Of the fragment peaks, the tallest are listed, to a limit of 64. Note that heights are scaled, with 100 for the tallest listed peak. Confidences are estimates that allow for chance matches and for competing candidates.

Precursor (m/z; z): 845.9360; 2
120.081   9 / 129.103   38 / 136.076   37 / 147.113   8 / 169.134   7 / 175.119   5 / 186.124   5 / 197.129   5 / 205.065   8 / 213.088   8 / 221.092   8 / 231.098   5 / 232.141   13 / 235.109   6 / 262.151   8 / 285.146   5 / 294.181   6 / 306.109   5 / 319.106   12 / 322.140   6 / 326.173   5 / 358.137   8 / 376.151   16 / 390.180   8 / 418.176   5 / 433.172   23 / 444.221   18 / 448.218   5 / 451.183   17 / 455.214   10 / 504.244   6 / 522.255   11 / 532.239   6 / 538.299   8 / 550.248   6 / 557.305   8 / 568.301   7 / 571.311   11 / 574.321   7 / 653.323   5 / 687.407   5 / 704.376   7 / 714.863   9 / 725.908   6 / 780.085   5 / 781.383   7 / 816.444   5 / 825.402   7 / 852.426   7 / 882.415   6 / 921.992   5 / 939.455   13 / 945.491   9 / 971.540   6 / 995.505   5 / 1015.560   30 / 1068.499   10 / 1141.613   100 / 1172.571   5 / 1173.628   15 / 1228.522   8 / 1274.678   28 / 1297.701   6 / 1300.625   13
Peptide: ETYGVPVEEIQEGIK
Estimated probability: 99%
Formula: C75H119N17O27
Theoretical neutral mass: 1689.8461 Da
Precursor error: +6.7 ppm
Cleavages seen: 9 of 14
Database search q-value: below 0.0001
Precursor neutral mass: 1689.857 Da
Residues whose order the peaks leave open: E1-T2, P6-V7, Q11-I14
Fragment annotation: y1-H2O 129.103, immonium Y 136.076, y1 147.113, b2-H2O 213.088, b2 231.098, int(TYG) 322.140, int(PVE) 326.173, b3-H2O 376.151, b4-H2O 433.172, b4 451.183, int(PVEE) 455.214, a5 522.255, b5-H2O 532.239, b5 550.248, int(PVEEI) 568.301, y10²⁺ 571.311, y5 574.321, y6 687.407, y7 816.444, y8 945.491, y10 1141.613, y12 1297.701
Likely co-fragmented peptide: GM(ox)NVTGTPTIFLPDGR (2+), giving y1 175.119, b2 205.065, y2 232.141, b3 319.106, b4 418.176, y4 444.221, y5 557.305, y6 704.376, y9 1015.560, y11 1173.628, y12 1274.678

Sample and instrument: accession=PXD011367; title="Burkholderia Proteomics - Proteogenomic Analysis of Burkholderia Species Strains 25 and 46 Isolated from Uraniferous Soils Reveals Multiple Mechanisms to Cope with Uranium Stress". Sampled organism(s): Burkholderia sp. H5.7(2011). Recorded for this sample: strain: SRS-46; genome: SAMN08567954; material: cells; treatment: uranyl nitrate; dose: 1000 µM uranium; time: 1 day; medium: 4 M medium with 0.04% yeast extract. Digested with trypsin. The experiment used Q Exactive as its mass spectrometer.